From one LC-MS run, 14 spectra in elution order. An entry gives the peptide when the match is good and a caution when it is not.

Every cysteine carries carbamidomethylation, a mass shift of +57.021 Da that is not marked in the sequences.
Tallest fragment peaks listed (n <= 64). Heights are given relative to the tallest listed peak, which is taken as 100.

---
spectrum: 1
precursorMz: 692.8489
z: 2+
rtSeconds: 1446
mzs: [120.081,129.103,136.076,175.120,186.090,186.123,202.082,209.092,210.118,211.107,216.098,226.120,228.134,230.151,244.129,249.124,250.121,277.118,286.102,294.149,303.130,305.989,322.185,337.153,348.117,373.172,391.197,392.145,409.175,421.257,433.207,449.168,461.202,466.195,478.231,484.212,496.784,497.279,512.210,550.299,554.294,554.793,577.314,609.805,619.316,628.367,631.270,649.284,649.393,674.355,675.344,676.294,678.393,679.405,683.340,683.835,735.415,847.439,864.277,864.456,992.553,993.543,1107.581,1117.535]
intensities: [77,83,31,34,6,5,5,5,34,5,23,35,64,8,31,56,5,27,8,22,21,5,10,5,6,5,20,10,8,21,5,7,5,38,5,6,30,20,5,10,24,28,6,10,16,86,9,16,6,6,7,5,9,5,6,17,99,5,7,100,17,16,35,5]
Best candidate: FEDKEGKEVFR picked at isotope +1
P(correct): 99%
Explained intensity: 51%; Backbone bonds with an ion: 9 of 10; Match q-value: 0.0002; From protein: Threonine--tRNA ligase (thrS, Q189B8); Measured neutral mass: 1383.683 Da (M+1 peak)
What each peak is:
| m/z | ion |
|---|---|
| 175.120 | y1 |
| 322.185 | y2 |
| 421.257 | y3 |
| 550.299 | y4 |
| 678.393 | y5 |
| 735.415 | y6 |
| 864.456 | y7 |
| 992.553 | y8 |
| 496.784 | y8^2 |
| 1107.581 | y9 |
| 554.294 | y9^2 |
| 277.118 | b2 |
| 392.145 | b3 |
| 649.284 | b5 |
| 847.439 | y7-NH3 |
| 609.805 | y10-H2O^2 |
| 631.270 | b5-H2O |
| 249.124 | a2 |
| 683.340 | parent-H2O^2 |
| 683.835 | parent-NH3^2 |
| 186.123 | int GK |
| 244.129 | int DK |
| 373.172 | int EDK |
| 120.081 | F immonium |
| 554.793 | y9^2 isotope |

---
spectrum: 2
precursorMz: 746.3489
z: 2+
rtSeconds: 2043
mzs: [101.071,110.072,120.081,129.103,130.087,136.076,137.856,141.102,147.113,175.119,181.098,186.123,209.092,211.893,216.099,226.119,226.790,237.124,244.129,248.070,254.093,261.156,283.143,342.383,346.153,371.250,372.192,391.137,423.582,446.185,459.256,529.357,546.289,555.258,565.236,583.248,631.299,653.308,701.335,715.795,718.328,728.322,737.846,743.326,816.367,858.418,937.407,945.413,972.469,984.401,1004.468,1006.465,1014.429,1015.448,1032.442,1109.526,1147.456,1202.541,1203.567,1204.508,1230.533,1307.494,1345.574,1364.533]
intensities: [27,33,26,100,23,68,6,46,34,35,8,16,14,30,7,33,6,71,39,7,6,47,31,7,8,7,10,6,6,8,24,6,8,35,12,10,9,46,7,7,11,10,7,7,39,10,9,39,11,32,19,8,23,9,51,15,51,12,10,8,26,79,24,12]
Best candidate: YFSRFDESPTNK picked at isotope +1
P(correct): 99%
Explained intensity: 41%; Backbone bonds with an ion: 6 of 11; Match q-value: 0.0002; From protein: Inositol-5'-monophosphate dehydrogenase (IMP dehydrogenase) (IMPDH) (IMPD) (guaB, Q185K9); Measured neutral mass: 1490.683 Da (M+1 peak)
What each peak is:
| m/z | ion |
|---|---|
| 147.113 | y1 |
| 261.156 | y2 |
| 459.256 | y4 |
| 546.289 | y5 |
| 701.335 | b5 |
| 816.367 | b6 |
| 945.413 | b7 |
| 1032.442 | b8 |
| 1230.533 | b10 |
| 129.103 | y1-H2O |
| 130.087 | y1-NH3 |
| 244.129 | y2-NH3 |
| 1014.429 | b8-H2O |
| 283.143 | a2 |
| 1202.541 | a10 |
| 120.081 | F immonium |
| 136.076 | Y immonium |

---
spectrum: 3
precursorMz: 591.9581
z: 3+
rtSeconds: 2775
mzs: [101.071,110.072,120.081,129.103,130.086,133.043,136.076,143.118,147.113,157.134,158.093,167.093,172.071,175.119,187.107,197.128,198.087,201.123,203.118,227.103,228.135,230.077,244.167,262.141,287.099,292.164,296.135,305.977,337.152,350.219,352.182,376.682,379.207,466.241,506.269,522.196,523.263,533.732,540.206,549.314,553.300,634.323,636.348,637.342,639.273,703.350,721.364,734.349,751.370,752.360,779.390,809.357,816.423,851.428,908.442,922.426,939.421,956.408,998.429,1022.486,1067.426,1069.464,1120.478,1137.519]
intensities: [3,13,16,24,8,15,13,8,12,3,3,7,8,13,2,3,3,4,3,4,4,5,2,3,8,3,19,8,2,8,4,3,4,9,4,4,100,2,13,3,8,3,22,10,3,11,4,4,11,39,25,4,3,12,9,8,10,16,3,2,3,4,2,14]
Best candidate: LVHGTEDVGNDIGSGFR picked at isotope +1
P(correct): 99%
Explained intensity: 54%; Backbone bonds with an ion: 10 of 16; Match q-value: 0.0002; From protein: Lipoprotein (CD630_14860, Q18C05); Measured neutral mass: 1772.852 Da (M+1 peak)
What each peak is:
| m/z | ion |
|---|---|
| 175.119 | y1 |
| 379.207 | y3 |
| 466.241 | y4 |
| 523.263 | y5 |
| 636.348 | y6 |
| 751.370 | y7 |
| 350.219 | b3 |
| 752.360 | b7 |
| 376.682 | b7^2 |
| 851.428 | b8 |
| 908.442 | b9 |
| 1022.486 | b10 |
| 1137.519 | b11 |
| 158.093 | y1-NH3 |
| 734.349 | b7-H2O |
| 1120.478 | b11-NH3 |
| 172.071 | int GN |
| 230.077 | int ND |
| 287.099 | int GND |
| 296.135 | int HGT |
| 110.072 | H immonium |
| 120.081 | F immonium |

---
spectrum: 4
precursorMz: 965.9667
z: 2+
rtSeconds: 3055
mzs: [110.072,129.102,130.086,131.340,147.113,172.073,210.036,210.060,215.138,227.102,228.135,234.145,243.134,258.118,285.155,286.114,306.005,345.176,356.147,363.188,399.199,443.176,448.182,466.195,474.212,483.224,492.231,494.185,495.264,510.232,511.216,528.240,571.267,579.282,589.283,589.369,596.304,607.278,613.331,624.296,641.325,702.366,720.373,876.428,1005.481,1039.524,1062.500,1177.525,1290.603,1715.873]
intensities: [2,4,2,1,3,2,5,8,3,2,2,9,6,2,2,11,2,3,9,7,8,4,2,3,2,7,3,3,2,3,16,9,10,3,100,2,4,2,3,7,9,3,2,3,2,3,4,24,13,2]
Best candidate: LENGNIIN[Deamidated]GESSIPEESK
P(correct): 90%
Explained intensity: 83%; Backbone bonds with an ion: 13 of 17; From protein: Putative gluconeogenesis factor (CD630_33990, Q180P6); Measured neutral mass: 1929.919 Da
What each peak is:
| m/z | ion |
|---|---|
| 147.113 | y1 |
| 234.145 | y2 |
| 363.188 | y3 |
| 492.231 | y4 |
| 589.283 | y5 |
| 702.366 | y6 |
| 876.428 | y8 |
| 1005.481 | y9 |
| 1062.500 | y10 |
| 1177.525 | y11 |
| 1290.603 | y12 |
| 243.134 | b2 |
| 528.240 | b5 |
| 641.325 | b6 |
| 129.102 | y1-H2O |
| 130.086 | y1-NH3 |
| 345.176 | y3-H2O |
| 571.267 | y5-H2O |
| 510.232 | b5-H2O |
| 511.216 | b5-NH3 |
| 624.296 | b6-NH3 |
| 215.138 | a2 |
| 613.331 | a6 |
| 172.073 | int NG |
| 227.102 | int PE |
| 228.135 | int NI |
| 285.155 | int GNI |
| 286.114 | int NGN |
| 356.147 | int PEE |
| 399.199 | int NGNI |
| 443.176 | int PEES |

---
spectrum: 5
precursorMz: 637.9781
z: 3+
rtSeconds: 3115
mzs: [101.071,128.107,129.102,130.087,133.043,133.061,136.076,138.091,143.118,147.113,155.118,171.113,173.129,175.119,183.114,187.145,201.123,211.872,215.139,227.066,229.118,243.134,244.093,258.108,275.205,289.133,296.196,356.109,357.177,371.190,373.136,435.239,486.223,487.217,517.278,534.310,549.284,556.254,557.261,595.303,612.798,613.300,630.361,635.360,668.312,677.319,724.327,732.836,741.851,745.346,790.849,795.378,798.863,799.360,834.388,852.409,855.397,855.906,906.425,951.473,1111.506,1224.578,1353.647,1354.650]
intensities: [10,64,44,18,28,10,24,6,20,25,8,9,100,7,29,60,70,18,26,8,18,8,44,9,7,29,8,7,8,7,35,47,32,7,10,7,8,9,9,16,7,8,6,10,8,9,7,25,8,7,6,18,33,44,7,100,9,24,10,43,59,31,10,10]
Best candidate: VTIDQELCVGCTVCKK picked at isotope +2
P(correct): 95%
Explained intensity: 81%; Backbone bonds with an ion: 13 of 15; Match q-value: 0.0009; From protein: Ion-translocating oxidoreductase complex subunit B (rnfB, Q18B01); Measured neutral mass: 1910.912 Da (M+2 peak)
What each peak is:
| m/z | ion |
|---|---|
| 147.113 | y1 |
| 275.205 | y2 |
| 435.239 | y3 |
| 534.310 | y4 |
| 635.360 | y5 |
| 795.378 | y6 |
| 852.409 | y7 |
| 951.473 | y8 |
| 1111.506 | y9 |
| 556.254 | y9^2 |
| 1224.578 | y10 |
| 612.798 | y10^2 |
| 1353.647 | y11 |
| 677.319 | y11^2 |
| 798.863 | y13^2 |
| 855.397 | y14^2 |
| 201.123 | b2 |
| 129.102 | y1-H2O |
| 130.087 | y1-NH3 |
| 517.278 | y4-NH3 |
| 834.388 | y7-H2O |
| 732.836 | y12-NH3^2 |
| 183.114 | b2-H2O |
| 296.196 | b3-H2O |
| 668.312 | b6-H2O |
| 173.129 | a2 |
| 187.145 | int TI-CO |
| 215.139 | int TI |
| 229.118 | int ID |
| 243.134 | int EL |
| 244.093 | int DQ |
| 258.108 | int QE |
| 289.133 | int CK |
| 357.177 | int IDQ |
| 371.190 | int QEL |
| 373.136 | int DQE |
| 486.223 | int IDQE |
| 101.071 | Q immonium |
| 133.043 | C(cam) immonium |
| 613.300 | y10^2 isotope |
| 799.360 | y13^2 isotope |
| 855.906 | y14^2 isotope |
| 1354.650 | y11 isotope |

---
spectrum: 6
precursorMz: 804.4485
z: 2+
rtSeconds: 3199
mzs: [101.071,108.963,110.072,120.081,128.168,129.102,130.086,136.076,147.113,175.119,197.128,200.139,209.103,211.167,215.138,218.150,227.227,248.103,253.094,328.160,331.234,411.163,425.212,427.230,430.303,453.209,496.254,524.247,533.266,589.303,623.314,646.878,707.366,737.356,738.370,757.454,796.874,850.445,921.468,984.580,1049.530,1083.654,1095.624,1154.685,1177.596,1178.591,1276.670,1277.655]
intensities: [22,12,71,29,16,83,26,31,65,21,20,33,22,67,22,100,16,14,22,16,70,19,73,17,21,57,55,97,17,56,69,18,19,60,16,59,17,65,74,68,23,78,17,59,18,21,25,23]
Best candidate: ISDHAVNIAQQVIAK picked at isotope +1
P(correct): 99%
Explained intensity: 80%; Backbone bonds with an ion: 11 of 14; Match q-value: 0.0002; From protein: Sodium:phosphate symporter (CD630_32860, Q180D0); Measured neutral mass: 1606.882 Da (M+1 peak)
What each peak is:
| m/z | ion |
|---|---|
| 147.113 | y1 |
| 218.150 | y2 |
| 331.234 | y3 |
| 430.303 | y4 |
| 757.454 | y7 |
| 984.580 | y9 |
| 1083.654 | y10 |
| 1154.685 | y11 |
| 453.209 | b4 |
| 524.247 | b5 |
| 623.314 | b6 |
| 737.356 | b7 |
| 850.445 | b8 |
| 921.468 | b9 |
| 1049.530 | b10 |
| 1177.596 | b11 |
| 589.303 | b11^2 |
| 1276.670 | b12 |
| 129.102 | y1-H2O |
| 130.086 | y1-NH3 |
| 200.139 | y2-H2O |
| 425.212 | a4 |
| 496.254 | a5 |
| 209.103 | int HA |
| 253.094 | int DH |
| 328.160 | int AQQ |
| 411.163 | int SDHA |
| 427.230 | int NIAQ |
| 101.071 | Q immonium |
| 110.072 | H immonium |
| 1178.591 | b11 isotope |

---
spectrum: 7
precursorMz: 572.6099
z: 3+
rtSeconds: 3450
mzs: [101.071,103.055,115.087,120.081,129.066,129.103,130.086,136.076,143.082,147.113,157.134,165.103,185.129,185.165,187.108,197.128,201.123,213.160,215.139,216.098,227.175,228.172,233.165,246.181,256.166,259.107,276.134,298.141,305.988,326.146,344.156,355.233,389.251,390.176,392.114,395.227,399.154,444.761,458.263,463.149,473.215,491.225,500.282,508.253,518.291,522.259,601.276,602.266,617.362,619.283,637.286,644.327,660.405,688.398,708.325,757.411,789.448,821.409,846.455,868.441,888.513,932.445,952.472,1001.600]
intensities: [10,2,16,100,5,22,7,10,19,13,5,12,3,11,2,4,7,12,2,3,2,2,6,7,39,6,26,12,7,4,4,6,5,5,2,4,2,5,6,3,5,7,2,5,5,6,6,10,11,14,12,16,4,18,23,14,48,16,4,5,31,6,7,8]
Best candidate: FQNTQFQLADM[Oxidation]EVK picked at isotope +1
P(correct): 99%
Explained intensity: 49%; Backbone bonds with an ion: 10 of 13; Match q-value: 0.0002; From protein: Butyryl-CoA dehydrogenase (bcd2, Q18AQ1); Measured neutral mass: 1714.808 Da (M+1 peak)
What each peak is:
| m/z | ion |
|---|---|
| 147.113 | y1 |
| 246.181 | y2 |
| 522.259 | y4 |
| 637.286 | y5 |
| 708.325 | y6 |
| 821.409 | y7 |
| 276.134 | b2 |
| 390.176 | b3 |
| 491.225 | b4 |
| 619.283 | b5 |
| 129.103 | y1-H2O |
| 130.086 | y1-NH3 |
| 228.172 | y2-H2O |
| 458.263 | y4-CH4SO |
| 644.327 | y6-CH4SO |
| 757.411 | y7-CH4SO |
| 932.445 | y8-NH3 |
| 259.107 | b2-NH3 |
| 473.215 | b4-H2O |
| 601.276 | b5-H2O |
| 326.146 | int QNT-H2O |
| 344.156 | int QNT |
| 392.114 | int DM[Oxidation]E |
| 463.149 | int ADM[Oxidation]E |
| 101.071 | Q immonium |
| 120.081 | F immonium |

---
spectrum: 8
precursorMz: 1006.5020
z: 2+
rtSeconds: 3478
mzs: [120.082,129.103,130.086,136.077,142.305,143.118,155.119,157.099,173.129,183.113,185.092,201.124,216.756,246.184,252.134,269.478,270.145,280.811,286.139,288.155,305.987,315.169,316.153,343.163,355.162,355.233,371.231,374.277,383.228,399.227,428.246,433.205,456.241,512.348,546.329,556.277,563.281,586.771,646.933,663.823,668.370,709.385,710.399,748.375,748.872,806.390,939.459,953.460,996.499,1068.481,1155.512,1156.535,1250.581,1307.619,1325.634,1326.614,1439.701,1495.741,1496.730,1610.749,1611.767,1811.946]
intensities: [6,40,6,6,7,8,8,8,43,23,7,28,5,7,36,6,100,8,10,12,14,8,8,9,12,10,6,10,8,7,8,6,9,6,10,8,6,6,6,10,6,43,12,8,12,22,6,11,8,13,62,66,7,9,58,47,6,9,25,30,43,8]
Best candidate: LSSIN[Deamidated]GIGISDEDYGDKVK picked at isotope +1
P(correct): 90%
Explained intensity: 59%; Backbone bonds with an ion: 12 of 18; From protein: Rhamnogalacturonase A/B/Epimerase-like pectate lyase domain-containing protein (CD630_30230, Q184L0); Measured neutral mass: 2010.989 Da (M+1 peak)
What each peak is:
| m/z | ion |
|---|---|
| 246.184 | y2 |
| 374.277 | y3 |
| 546.329 | y5 |
| 709.385 | y6 |
| 953.460 | y8 |
| 1068.481 | y9 |
| 1155.512 | y10 |
| 1325.634 | y12 |
| 1495.741 | y14 |
| 748.375 | y14^2 |
| 1610.749 | y15 |
| 201.124 | b2 |
| 288.155 | b3 |
| 129.103 | y1-H2O |
| 130.086 | y1-NH3 |
| 806.390 | y7-H2O |
| 1250.581 | y11-H2O |
| 1307.619 | y12-H2O |
| 183.113 | b2-H2O |
| 270.145 | b3-H2O |
| 383.228 | b4-H2O |
| 668.370 | b7-H2O |
| 173.129 | a2 |
| 286.139 | int IN[Deamidated]G |
| 316.153 | int SIN[Deamidated] |
| 343.163 | int N[Deamidated]GIG |
| 371.231 | int IGIS |
| 399.227 | int IN[Deamidated]GI |
| 136.077 | Y immonium |
| 748.872 | y14^2 isotope |

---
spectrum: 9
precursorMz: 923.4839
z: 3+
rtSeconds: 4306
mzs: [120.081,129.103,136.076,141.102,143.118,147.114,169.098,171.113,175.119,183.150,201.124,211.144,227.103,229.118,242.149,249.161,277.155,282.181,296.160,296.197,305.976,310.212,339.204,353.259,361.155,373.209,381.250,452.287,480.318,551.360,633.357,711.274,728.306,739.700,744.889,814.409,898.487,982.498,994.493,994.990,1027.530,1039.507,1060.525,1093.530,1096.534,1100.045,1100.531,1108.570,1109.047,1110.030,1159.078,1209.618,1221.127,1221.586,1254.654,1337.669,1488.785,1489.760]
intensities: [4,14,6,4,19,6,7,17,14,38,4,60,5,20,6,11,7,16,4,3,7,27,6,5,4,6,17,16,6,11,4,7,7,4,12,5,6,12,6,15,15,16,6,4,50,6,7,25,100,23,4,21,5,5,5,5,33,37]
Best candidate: AVAPLVPMGANAGEPHNIEMQTHILR picked at isotope +2
P(correct): 50%
Also possible: AVAPLVPMGAN[Deamidated]AGEPHNIEMQTHILR picked at isotope +1, 40%
From protein: Proline reductase (Selenocysteine) (prdB, Q17ZY6); Measured neutral mass: 2767.430 Da (M+2 peak)
What each peak is (first sequence):
| m/z | ion |
|---|---|
| 175.119 | y1 |
| 898.487 | y7 |
| 1027.530 | y8 |
| 1254.654 | y10 |
| 1488.785 | y12 |
| 744.889 | y12^2 |
| 994.493 | y18^2 |
| 171.113 | b2 |
| 242.149 | b3 |
| 339.204 | b4 |
| 452.287 | b5 |
| 551.360 | b6 |
| 1100.045 | y20-NH3^2 |
| 143.118 | a2 |
| 282.181 | int APL |
| 310.212 | int PLV |
| 361.155 | int MQT |
| 381.250 | int VAPL |
| 994.990 | y18^2 isotope |

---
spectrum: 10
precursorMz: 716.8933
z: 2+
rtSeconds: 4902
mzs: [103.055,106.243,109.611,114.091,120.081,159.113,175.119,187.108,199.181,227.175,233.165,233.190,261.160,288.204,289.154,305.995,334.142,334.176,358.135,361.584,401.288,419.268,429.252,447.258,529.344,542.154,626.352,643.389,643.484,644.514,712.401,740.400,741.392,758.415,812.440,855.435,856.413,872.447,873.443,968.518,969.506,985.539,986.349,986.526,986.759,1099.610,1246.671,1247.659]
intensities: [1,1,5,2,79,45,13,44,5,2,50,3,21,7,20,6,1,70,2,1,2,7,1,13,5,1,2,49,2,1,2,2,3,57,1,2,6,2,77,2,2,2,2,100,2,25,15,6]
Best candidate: SVFIIDN[Deamidated]NQILR
P(correct): 98%
Explained intensity: 92%; Backbone bonds with an ion: 10 of 11; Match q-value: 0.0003; From protein: Peroxiredoxin (cotE, Q18BV5); Measured neutral mass: 1431.772 Da
What each peak is:
| m/z | ion |
|---|---|
| 175.119 | y1 |
| 288.204 | y2 |
| 401.288 | y3 |
| 529.344 | y4 |
| 643.389 | y5 |
| 758.415 | y6 |
| 873.443 | y7 |
| 986.526 | y8 |
| 1099.610 | y9 |
| 1246.671 | y10 |
| 187.108 | b2 |
| 334.176 | b3 |
| 447.258 | b4 |
| 741.392 | y6-NH3 |
| 855.435 | y7-H2O |
| 856.413 | y7-NH3 |
| 968.518 | y8-H2O |
| 969.506 | y8-NH3 |
| 429.252 | b4-H2O |
| 159.113 | a2 |
| 419.268 | a4 |
| 199.181 | int II-CO |
| 227.175 | int II |
| 233.165 | int FI-CO |
| 261.160 | int FI |
| 358.135 | int N[Deamidated]NQ |
| 120.081 | F immonium |

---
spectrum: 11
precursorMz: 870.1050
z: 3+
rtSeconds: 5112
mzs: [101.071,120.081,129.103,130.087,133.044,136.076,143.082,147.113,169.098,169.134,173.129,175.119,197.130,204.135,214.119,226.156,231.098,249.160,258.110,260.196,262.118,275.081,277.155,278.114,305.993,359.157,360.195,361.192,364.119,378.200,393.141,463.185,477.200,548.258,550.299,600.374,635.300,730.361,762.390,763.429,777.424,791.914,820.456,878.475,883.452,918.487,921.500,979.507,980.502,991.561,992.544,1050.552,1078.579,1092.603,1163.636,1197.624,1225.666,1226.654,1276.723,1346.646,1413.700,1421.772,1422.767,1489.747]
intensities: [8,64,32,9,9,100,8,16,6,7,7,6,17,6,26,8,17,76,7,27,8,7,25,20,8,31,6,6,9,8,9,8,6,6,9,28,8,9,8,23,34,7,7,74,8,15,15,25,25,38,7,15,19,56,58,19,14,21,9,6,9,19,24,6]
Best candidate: YITEQIYNCPVFVTDYPKDIK picked at isotope +2
P(correct): 98%
Explained intensity: 62%; Backbone bonds with an ion: 12 of 20; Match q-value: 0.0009; From protein: Asparagine--tRNA ligase (asnC, Q185B5); Measured neutral mass: 2607.293 Da (M+2 peak)
What each peak is:
| m/z | ion |
|---|---|
| 147.113 | y1 |
| 260.196 | y2 |
| 600.374 | y5 |
| 763.429 | y6 |
| 878.475 | y7 |
| 979.507 | y8 |
| 1078.579 | y9 |
| 1225.666 | y10 |
| 1421.772 | y12 |
| 277.155 | b2 |
| 378.200 | b3 |
| 635.300 | b5 |
| 129.103 | y1-H2O |
| 130.087 | y1-NH3 |
| 360.195 | b3-H2O |
| 249.160 | a2 |
| 169.134 | int PV-CO |
| 197.130 | int PV |
| 226.156 | int PK |
| 231.098 | int TE |
| 258.110 | int EQ |
| 275.081 | int NC |
| 278.114 | int YN |
| 359.157 | int TEQ |
| 477.200 | int TDYP |
| 101.071 | Q immonium |
| 120.081 | F immonium |
| 133.044 | C(cam) immonium |
| 136.076 | Y immonium |
| 980.502 | y8 isotope |
| 1422.767 | y12 isotope |

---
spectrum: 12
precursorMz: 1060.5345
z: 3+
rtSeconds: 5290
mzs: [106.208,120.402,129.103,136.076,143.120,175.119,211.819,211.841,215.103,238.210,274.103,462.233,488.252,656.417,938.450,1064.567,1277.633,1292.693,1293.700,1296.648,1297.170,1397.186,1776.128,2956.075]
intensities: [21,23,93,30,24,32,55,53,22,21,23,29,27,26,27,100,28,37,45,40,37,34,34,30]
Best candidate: GTDISLGAGDKEEEQEVKDLGGLYVIGTER picked at isotope +1
P(correct): 60%
Measured neutral mass: 3178.582 Da (M+1 peak)
What each peak is:
| m/z | ion |
|---|---|
| 175.119 | y1 |
| 462.233 | y4 |
| 1064.567 | y10 |
| 1292.693 | y12 |
| 1296.648 | y24^2 |
| 274.103 | b3 |
| 136.076 | Y immonium |
| 1293.700 | y12 isotope |

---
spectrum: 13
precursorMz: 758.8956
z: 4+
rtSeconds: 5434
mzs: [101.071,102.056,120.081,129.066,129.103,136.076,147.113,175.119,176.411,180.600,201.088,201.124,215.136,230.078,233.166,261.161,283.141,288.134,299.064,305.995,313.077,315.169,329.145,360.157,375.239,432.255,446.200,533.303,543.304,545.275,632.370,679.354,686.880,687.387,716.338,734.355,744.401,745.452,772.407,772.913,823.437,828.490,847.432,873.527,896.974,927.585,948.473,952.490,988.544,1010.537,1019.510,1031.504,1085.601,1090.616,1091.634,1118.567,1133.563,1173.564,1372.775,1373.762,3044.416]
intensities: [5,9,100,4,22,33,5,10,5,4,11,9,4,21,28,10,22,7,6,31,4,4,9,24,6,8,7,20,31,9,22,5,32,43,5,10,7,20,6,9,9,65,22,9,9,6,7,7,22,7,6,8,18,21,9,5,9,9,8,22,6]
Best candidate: FLSQSFTVAEQFTGN[Deamidated]PGQYVPVKETVR picked at isotope +2
P(correct): 65%
Also possible: FLSQSFTVAEQFTGNPGQYVPVKETVR picked at isotope +3, 25%
From protein: ATP synthase subunit beta (atpD, Q180W5); Measured neutral mass: 3031.553 Da (M+2 peak)
What each peak is (first sequence):
| m/z | ion |
|---|---|
| 175.119 | y1 |
| 375.239 | y3 |
| 632.370 | y5 |
| 828.490 | y7 |
| 927.585 | y8 |
| 1090.616 | y9 |
| 1372.775 | y12 |
| 686.880 | y12^2 |
| 744.401 | y13^2 |
| 772.913 | y14^2 |
| 823.437 | y15^2 |
| 896.974 | y16^2 |
| 261.161 | b2 |
| 952.490 | y17-NH3^2 |
| 545.275 | b5-H2O |
| 233.166 | a2 |
| 201.088 | int AE |
| 201.124 | int LS |
| 283.141 | int PGQ |
| 329.145 | int AEQ |
| 101.071 | Q immonium |
| 102.056 | E immonium |
| 120.081 | F immonium |
| 136.076 | Y immonium |
| 687.387 | y12^2 isotope |
Probable co-eluting peptide: RLDDAYITANKNTIPFDPNGALVTSGIR, 4+, precursor 758.90. Ions: y5 533.303, b6 734.355, b7 847.432, b10 1133.563

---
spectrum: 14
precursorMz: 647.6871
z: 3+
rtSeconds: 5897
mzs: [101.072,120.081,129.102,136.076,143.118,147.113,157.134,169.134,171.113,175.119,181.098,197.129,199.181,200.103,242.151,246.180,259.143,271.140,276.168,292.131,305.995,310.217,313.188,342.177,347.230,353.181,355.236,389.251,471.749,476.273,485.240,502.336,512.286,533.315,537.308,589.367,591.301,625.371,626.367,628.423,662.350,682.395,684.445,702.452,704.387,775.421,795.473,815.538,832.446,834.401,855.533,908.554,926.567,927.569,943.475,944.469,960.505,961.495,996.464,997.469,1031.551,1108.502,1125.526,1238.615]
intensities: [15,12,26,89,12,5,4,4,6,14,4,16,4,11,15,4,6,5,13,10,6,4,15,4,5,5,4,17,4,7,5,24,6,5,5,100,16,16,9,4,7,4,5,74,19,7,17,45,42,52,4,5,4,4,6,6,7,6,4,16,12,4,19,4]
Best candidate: SGFKIEGDYQLLSLITR picked at isotope +1
P(correct): 99%
Explained intensity: 64%; Backbone bonds with an ion: 12 of 16; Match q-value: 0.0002; From protein: Stage IV sporulation protein A (spoIVA, Q182W3); Measured neutral mass: 1940.039 Da (M+1 peak)
What each peak is:
| m/z | ion |
|---|---|
| 175.119 | y1 |
| 276.168 | y2 |
| 389.251 | y3 |
| 502.336 | y4 |
| 589.367 | y5 |
| 702.452 | y6 |
| 815.538 | y7 |
| 704.387 | y12^2 |
| 292.131 | b3 |
| 533.315 | b5 |
| 662.350 | b6 |
| 834.401 | b8 |
| 997.469 | b9 |
| 1125.526 | b10 |
| 1238.615 | b11 |
| 259.143 | y2-NH3 |
| 684.445 | y6-H2O |
| 926.567 | y8-NH3 |
| 1108.502 | b10-NH3 |
| 242.151 | int QL |
| 355.236 | int QLL |
| 101.072 | Q immonium |
| 120.081 | F immonium |
| 136.076 | Y immonium |
| 927.569 | y8-NH3 isotope |

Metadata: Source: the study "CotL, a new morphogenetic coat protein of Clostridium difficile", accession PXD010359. The sample was taken from Clostridioides difficile 630. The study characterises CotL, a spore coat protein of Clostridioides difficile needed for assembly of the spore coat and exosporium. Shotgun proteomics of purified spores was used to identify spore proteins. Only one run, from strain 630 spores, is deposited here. Protein digestion was performed with trypsin. Acquisition details: instrument Q Exactive HF, fragmentation HCD.